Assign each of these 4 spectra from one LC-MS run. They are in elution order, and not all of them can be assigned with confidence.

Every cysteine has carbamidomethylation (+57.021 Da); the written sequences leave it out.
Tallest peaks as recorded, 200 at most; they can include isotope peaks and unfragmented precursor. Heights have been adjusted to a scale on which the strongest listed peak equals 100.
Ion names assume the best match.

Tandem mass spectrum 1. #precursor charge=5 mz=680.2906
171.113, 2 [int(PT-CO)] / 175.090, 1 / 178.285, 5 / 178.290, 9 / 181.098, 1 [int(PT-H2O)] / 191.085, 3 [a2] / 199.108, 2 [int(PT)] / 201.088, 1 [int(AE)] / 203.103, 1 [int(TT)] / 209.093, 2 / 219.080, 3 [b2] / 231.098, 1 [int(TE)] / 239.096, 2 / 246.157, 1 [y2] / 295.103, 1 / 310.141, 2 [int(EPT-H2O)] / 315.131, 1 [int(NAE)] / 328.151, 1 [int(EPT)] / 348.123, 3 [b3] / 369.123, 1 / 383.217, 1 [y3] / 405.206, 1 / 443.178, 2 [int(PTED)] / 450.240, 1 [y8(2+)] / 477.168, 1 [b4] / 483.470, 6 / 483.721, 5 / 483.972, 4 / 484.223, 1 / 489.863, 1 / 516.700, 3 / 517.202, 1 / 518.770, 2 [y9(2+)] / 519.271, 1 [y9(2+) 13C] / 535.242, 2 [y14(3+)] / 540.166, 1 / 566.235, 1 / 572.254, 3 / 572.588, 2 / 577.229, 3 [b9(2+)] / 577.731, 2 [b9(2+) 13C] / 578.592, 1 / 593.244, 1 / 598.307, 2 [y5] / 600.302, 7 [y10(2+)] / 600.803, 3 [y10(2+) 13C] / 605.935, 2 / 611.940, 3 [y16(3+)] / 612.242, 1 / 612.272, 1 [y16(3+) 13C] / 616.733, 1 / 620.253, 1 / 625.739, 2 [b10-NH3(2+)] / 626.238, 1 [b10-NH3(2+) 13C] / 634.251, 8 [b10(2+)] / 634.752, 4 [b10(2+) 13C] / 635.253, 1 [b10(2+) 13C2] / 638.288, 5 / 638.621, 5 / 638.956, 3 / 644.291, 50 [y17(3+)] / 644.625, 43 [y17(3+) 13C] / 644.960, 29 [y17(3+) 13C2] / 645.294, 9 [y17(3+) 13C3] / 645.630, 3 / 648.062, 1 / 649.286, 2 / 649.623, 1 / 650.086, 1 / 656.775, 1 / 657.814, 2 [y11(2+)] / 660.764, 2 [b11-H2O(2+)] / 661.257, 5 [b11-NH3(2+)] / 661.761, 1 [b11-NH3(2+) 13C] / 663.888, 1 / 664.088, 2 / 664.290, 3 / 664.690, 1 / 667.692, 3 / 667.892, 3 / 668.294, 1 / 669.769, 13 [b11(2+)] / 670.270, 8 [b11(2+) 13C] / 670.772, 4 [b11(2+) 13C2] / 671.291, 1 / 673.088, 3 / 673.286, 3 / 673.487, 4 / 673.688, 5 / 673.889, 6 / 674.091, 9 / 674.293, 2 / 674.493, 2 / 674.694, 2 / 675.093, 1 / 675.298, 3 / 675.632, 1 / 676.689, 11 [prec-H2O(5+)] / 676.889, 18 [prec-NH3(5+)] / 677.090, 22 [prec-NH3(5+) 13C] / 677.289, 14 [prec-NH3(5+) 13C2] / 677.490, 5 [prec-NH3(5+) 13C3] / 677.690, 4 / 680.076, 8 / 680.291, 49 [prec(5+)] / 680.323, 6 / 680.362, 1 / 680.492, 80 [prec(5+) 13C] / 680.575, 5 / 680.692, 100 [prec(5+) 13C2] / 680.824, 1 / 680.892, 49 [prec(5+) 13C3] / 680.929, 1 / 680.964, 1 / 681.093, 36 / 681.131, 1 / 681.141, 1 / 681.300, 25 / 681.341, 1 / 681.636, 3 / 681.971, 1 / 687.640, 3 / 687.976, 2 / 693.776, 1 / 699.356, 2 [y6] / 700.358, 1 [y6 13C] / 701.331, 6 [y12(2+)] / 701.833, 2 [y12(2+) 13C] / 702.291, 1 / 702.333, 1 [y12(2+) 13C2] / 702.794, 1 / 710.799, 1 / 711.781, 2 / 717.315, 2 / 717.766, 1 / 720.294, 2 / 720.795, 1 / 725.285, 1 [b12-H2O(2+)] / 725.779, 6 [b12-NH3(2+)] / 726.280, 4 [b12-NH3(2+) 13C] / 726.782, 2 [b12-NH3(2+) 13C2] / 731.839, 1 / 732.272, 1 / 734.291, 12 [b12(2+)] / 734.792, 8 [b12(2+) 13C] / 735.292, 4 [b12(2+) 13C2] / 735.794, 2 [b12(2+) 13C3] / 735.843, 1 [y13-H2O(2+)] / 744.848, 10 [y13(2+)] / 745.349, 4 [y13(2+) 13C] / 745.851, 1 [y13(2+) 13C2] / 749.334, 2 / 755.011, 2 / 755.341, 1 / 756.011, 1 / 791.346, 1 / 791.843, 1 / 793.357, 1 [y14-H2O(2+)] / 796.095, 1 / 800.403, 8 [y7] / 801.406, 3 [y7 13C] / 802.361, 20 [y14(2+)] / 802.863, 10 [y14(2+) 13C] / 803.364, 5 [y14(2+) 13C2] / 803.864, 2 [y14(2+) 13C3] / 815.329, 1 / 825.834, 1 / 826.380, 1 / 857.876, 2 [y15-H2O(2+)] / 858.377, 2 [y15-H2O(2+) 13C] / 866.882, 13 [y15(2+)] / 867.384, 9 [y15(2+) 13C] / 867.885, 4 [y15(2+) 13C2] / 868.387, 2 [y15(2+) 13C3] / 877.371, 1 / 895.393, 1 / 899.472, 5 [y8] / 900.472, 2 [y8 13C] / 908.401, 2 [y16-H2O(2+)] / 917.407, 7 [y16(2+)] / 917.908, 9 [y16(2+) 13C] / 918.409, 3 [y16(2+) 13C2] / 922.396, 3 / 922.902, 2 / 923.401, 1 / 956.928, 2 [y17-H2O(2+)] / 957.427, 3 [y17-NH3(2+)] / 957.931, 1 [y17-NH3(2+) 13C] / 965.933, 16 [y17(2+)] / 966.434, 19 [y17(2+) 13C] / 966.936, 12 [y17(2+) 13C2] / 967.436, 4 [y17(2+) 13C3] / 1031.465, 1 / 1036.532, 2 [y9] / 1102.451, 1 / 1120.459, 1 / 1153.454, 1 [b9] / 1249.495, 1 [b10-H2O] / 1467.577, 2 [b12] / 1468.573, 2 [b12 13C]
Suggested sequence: M[+15.9949]AEENKW[+31.9898]TDNAEPTEDSSDYHVTTSQHAR
ID confidence: 0.85
Could also be: none of these (prob. 0.15)
Species: Escherichia coli; Observed mass: 3396.417 Da

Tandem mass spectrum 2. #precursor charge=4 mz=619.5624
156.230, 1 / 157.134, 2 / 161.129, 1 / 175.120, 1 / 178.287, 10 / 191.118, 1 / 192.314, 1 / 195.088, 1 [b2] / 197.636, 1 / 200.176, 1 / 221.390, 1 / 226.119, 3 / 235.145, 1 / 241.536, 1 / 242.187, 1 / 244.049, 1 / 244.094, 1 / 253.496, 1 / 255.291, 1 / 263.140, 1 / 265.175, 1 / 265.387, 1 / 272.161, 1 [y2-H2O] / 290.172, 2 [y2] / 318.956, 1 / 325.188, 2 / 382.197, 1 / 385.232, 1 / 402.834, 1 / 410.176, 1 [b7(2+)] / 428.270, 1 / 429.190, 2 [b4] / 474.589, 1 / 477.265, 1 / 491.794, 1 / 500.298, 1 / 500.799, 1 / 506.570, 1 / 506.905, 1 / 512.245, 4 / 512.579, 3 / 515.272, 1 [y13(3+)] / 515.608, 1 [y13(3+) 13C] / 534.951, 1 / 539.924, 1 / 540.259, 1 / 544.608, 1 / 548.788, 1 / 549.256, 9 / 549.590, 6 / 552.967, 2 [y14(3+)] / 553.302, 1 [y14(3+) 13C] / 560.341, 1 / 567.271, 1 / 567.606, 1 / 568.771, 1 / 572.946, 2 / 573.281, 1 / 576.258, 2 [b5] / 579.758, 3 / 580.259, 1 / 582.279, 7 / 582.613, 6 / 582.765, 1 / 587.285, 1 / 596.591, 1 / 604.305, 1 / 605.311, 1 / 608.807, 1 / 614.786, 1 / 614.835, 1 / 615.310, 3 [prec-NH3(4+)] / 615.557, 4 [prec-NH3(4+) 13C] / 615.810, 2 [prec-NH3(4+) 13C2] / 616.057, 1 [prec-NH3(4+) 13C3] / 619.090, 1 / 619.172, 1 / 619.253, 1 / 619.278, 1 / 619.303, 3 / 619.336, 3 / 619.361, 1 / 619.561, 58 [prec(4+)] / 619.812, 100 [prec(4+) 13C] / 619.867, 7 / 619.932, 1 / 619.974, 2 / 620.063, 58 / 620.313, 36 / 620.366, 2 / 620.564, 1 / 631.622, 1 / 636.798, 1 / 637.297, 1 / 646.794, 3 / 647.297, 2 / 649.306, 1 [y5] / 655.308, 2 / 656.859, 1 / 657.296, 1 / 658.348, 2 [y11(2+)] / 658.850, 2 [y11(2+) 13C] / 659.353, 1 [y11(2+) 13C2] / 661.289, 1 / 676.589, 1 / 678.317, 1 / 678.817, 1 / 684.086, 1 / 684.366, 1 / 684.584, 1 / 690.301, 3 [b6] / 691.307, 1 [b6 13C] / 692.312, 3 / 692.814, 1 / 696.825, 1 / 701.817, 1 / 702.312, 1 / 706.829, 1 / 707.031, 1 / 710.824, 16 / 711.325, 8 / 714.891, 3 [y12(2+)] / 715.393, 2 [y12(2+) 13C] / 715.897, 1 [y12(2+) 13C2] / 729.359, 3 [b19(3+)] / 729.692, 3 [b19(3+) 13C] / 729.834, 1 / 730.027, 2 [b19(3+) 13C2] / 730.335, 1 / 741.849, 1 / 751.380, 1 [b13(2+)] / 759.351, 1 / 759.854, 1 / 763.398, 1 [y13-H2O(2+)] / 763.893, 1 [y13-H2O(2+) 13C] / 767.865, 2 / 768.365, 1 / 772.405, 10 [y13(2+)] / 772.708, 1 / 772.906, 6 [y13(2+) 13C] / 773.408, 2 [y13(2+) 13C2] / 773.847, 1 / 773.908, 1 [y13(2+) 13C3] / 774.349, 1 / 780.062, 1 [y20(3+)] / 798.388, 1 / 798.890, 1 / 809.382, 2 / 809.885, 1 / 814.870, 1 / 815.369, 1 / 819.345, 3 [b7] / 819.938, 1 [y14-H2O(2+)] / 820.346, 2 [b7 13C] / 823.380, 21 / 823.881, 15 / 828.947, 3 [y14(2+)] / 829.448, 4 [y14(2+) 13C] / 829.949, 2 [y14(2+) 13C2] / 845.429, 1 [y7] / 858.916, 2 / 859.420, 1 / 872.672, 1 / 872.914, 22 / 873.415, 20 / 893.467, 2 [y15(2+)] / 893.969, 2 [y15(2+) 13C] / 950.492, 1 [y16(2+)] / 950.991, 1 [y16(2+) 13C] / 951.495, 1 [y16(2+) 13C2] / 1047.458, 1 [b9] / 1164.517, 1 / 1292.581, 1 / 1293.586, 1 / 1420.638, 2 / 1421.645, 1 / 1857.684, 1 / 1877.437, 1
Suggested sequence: HGYAFNELDLGKREPVTEEE[+14.0157]K
ID confidence: 0.75
Could also be: HGYAFNELDLGKREPVTEEEK[+14.0157] (prob. 0.15)
These differ only in where the modification sits.
Species: Escherichia coli; Observed mass: 2474.220 Da

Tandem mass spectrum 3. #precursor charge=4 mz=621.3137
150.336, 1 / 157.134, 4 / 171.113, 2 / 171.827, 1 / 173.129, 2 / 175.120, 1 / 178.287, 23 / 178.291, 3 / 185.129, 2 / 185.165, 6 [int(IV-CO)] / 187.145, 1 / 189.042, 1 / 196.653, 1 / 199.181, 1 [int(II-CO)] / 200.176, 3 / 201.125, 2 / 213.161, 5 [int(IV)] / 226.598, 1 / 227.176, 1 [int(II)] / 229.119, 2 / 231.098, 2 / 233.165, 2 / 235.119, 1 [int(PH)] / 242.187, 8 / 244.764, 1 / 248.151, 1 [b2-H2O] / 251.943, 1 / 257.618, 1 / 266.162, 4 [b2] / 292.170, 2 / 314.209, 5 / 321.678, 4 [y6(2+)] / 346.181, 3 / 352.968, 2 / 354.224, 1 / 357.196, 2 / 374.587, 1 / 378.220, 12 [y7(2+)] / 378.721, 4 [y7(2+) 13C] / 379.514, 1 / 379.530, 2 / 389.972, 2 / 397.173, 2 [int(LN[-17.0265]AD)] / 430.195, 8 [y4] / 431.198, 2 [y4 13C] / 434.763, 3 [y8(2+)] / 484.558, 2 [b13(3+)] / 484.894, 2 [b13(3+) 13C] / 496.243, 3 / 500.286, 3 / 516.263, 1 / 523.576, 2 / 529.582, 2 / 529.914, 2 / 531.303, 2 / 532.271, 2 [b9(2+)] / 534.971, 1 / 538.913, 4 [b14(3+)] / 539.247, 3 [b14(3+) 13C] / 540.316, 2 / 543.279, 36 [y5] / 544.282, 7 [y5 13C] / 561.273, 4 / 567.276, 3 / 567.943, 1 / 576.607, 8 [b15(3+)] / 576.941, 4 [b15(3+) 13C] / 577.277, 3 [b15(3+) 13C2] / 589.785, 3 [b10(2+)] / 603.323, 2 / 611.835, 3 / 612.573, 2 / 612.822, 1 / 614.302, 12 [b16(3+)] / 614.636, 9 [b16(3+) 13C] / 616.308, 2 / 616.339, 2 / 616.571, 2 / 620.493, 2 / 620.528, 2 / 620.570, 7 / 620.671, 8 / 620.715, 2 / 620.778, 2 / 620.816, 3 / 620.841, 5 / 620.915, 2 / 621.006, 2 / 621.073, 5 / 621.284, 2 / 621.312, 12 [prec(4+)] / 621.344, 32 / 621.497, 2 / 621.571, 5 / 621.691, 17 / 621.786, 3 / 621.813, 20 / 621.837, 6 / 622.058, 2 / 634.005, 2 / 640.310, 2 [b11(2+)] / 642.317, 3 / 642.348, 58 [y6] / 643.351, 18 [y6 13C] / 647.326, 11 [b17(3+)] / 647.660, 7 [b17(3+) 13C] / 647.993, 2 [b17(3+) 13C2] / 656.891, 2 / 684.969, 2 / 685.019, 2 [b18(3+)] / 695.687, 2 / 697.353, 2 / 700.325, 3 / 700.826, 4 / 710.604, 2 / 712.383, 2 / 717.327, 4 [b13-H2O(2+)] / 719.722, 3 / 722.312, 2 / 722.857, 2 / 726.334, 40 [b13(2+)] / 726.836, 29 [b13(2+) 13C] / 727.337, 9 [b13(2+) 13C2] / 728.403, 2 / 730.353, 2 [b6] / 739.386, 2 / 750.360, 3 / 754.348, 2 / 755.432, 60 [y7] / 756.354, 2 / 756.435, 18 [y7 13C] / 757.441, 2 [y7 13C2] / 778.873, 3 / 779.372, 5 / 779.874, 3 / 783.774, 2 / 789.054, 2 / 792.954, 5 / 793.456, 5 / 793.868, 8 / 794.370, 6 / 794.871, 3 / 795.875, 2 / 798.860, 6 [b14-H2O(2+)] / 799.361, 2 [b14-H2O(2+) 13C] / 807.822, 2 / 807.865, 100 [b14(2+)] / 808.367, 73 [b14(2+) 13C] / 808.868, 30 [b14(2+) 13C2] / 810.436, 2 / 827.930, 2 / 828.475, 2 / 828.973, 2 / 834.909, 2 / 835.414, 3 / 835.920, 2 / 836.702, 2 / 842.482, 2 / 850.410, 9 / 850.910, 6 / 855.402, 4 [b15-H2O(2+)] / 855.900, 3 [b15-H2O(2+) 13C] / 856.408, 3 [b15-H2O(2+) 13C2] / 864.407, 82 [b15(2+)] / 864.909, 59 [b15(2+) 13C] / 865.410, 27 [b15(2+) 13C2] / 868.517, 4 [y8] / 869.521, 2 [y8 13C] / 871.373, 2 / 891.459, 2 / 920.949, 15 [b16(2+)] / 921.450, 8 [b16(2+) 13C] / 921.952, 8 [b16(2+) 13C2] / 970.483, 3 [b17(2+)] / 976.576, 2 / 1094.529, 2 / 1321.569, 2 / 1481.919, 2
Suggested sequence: HKAEYTPHVDTGDYIIVLN[-17.0265]ADK
ID confidence: 0.30
Could also be: none of these (prob. 0.70)
Observed mass: 2481.226 Da

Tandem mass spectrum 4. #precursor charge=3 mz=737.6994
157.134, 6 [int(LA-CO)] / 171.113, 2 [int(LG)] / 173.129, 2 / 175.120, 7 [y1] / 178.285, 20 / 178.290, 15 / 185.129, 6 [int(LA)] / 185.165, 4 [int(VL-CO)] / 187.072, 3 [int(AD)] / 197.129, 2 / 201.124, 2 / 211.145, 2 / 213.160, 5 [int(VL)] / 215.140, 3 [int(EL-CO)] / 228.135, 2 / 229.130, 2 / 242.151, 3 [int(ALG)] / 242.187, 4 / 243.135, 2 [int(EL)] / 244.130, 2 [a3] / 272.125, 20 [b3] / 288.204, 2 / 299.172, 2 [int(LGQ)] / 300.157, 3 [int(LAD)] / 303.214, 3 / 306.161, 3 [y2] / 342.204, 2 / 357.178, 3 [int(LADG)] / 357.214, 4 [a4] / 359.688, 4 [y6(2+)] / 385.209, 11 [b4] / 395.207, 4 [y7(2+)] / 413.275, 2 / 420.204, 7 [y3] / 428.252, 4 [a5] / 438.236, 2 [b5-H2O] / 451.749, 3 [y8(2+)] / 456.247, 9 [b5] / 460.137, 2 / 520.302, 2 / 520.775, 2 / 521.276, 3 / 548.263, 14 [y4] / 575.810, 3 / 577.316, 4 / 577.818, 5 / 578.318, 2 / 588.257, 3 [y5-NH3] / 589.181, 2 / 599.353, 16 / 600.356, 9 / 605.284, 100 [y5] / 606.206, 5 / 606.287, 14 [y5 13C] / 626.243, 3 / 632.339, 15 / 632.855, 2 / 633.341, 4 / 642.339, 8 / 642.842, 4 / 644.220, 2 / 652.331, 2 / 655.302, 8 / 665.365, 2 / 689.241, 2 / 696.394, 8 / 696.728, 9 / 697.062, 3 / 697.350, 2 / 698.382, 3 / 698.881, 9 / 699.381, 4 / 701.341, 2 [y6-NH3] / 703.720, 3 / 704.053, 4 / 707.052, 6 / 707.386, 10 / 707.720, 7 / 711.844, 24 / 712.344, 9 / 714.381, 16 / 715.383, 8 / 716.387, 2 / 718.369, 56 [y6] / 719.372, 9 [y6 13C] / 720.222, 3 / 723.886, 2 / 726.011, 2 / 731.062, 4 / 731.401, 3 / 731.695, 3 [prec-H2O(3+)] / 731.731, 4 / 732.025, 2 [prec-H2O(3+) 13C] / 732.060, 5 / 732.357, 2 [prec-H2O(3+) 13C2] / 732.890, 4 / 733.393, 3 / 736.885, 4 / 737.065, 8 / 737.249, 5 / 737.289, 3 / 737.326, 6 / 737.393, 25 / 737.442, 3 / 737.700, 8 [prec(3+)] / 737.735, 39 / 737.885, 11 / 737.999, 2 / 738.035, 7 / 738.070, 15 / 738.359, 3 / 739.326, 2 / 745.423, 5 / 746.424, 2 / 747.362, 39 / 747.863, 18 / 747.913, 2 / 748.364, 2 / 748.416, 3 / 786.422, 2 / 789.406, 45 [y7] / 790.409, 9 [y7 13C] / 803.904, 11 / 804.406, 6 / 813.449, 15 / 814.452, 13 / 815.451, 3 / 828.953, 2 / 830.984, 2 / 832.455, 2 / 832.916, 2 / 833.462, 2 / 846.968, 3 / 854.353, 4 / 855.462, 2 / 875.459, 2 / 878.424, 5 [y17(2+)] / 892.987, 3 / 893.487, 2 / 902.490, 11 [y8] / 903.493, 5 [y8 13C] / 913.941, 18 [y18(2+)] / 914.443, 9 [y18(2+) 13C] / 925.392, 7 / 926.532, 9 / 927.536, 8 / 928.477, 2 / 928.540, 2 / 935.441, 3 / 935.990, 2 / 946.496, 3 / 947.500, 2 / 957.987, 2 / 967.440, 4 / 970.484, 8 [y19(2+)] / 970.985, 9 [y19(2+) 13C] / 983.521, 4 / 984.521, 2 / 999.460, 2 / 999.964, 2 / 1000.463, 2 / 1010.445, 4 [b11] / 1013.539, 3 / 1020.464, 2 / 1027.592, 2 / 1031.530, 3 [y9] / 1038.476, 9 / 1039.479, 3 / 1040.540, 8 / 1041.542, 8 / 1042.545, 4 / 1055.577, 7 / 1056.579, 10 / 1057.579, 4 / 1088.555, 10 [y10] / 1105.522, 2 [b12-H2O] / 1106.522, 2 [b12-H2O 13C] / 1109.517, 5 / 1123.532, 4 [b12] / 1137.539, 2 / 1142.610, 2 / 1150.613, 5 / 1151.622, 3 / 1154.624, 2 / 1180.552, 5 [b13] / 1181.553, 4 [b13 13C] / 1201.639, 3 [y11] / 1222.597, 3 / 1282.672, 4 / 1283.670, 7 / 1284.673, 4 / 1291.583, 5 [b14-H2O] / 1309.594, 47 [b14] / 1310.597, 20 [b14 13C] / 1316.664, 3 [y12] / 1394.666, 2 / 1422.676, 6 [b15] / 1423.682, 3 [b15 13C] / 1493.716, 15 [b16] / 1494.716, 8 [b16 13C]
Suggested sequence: GDVLADGPST[-18.0106]DLGELALGQNMR
ID confidence: 0.30
Could also be: GDVLAD[-18.0106]GPSTDLGELALGQNMR (prob. 0.25); GDVLADGPS[-18.0106]TDLGELALGQNMR (prob. 0.25); none of these (prob. 0.20)
These differ only in where the modification sits.
Species: Escherichia coli; Observed mass: 2210.076 Da

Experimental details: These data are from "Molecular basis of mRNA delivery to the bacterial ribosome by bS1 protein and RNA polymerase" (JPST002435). Organism of origin: Escherichia coli. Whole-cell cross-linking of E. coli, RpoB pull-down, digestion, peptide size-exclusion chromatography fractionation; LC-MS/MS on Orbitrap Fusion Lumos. Sample details: fraction: peptide SEC fraction 8. Enzyme: trypsin. The spectra come from Orbitrap Fusion Lumos, and fragmentation was by HCD.